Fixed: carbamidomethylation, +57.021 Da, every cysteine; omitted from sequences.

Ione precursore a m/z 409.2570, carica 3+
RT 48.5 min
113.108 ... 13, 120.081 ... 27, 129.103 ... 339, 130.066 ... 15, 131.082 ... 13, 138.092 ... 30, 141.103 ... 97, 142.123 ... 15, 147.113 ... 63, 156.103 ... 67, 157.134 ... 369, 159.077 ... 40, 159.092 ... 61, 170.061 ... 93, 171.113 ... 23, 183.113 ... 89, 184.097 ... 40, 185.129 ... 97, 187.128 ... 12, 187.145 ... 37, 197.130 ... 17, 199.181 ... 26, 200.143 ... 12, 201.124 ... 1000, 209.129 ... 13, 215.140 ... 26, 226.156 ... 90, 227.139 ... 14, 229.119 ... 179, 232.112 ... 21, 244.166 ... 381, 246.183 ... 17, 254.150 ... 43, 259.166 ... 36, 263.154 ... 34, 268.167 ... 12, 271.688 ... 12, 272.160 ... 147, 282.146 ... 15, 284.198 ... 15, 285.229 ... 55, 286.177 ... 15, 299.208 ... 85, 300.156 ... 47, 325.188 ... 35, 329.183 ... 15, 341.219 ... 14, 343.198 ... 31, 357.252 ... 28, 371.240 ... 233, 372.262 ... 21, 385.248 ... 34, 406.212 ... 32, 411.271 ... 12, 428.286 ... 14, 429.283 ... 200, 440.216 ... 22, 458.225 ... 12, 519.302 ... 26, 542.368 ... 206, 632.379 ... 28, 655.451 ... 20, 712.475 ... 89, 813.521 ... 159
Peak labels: 129.103 y1-H2O+ | 131.082 TG-CO internal | 147.113 y1+ | 157.134 LA-CO internal | 159.077 TG internal | 171.113 GI internal | 185.129 LA internal | 187.145 IT-CO internal | 197.130 IT-H2O internal | 201.124 a2+ | 215.140 IT internal | 226.156 y2-H2O+ | 227.139 y2-NH3+ | 229.119 b2+ | 244.166 y2+ | 268.167 AIT-H2O internal | 271.688 y5++ | 272.160 a3+ | 282.146 b3-H2O+ | 284.198 GII internal | 286.177 AIT internal | 299.208 IGK internal | 300.156 b3+ | 341.219 GIIG internal | 343.198 AITG internal | 372.262 y3+ | 385.248 ITGI internal | 411.271 y4-H2O+ | 429.283 y4+ | 542.368 y5+ | 655.451 y6+ | 712.475 y7+ | 813.521 y8+
Peptide call: DLAITGIIGKPK (0.99)
Monoisotopic mass: 1224.7442 Da; Error: +4.1 ppm; Matched intensity: 75%; Neutral mass: 1224.749 Da

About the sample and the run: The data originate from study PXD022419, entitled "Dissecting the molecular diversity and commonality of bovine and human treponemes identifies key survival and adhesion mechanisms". Protease for the digest: trypsin. The instrument was Q Exactive.